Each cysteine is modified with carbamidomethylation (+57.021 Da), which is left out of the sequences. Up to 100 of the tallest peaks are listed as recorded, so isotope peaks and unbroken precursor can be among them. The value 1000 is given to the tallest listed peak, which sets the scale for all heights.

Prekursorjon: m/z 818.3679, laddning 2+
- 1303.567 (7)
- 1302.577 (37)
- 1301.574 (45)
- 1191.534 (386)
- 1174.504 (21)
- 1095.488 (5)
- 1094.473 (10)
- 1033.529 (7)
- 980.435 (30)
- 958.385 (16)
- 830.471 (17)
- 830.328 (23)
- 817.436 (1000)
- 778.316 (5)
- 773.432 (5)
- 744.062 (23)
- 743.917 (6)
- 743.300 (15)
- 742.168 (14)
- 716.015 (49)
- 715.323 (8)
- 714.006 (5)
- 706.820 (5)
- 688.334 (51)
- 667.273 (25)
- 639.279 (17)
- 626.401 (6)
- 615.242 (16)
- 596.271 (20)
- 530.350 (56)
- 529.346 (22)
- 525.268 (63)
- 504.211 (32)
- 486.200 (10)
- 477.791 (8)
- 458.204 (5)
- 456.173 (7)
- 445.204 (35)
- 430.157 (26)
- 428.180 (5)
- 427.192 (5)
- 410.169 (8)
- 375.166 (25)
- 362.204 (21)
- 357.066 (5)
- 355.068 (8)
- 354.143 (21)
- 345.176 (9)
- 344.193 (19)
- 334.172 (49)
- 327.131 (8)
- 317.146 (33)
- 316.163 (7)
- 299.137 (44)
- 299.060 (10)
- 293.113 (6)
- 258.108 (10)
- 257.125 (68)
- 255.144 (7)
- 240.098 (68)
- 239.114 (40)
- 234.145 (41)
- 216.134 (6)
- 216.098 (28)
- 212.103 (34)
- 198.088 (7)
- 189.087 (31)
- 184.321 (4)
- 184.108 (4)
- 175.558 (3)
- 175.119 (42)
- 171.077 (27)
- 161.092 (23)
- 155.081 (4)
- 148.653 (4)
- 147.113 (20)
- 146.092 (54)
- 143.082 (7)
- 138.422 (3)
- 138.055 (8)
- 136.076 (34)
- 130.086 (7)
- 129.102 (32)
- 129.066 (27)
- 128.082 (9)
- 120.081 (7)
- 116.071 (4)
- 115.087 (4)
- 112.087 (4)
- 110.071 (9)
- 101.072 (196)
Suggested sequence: TSQQPNYEYYQSK
Est. probability: 99%
Could also be: none close
Modifications: none
Molecular formula: C72H102N18O26
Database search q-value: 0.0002
Protein match: Protein kinase A regulatory subunit (Tb11.02.2210, Q385V6)
Species: Trypanosoma brucei
Observed mass: 1634.721 Da
Order taken from the database: T1-S2, Y7-E8
Peaks accounted for:
y1	147.113
y2	234.145
y3	362.204
y4	525.268
y5	688.334
y7	980.435
y8	1094.473
y9	1191.534
y9 2+	596.271
b2	189.087
b3	317.146
b4	445.204
y1-H2O	129.102
y1-NH3	130.086
y2-H2O	216.134
y3-H2O	344.193
y3-NH3	345.176
y9-NH3	1174.504
y10-H2O	1301.574
y11-H2O 2+	715.323
b2-H2O	171.077
b3-H2O	299.137
b4-H2O	427.192
b4-NH3	428.180
b6-NH3	639.279
a2	161.092
int(PN-CO)	184.108
int(SQ-H2O)	198.088
int(PN)	212.103
int(SQ)	216.098
int(QQ)	257.125
int(YE)	293.113
int(PNY)	375.166
int(PNYE)	504.211
int(PNYEY)	667.273
Imm-Q	101.072
Imm-Y	136.076
y10-H2O isotope	1302.577

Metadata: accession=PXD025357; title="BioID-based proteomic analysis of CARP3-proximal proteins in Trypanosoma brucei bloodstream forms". The biological source of the sample is Trypanosoma brucei. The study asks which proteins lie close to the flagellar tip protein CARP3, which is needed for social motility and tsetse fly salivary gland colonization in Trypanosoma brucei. Conditions of this sample: material: cells; time: bloodstream form. The protein sample was treated with trypsin for digestion. Instrument of acquisition: Q Exactive. Note that fragments of known charge are reported as if singly charged.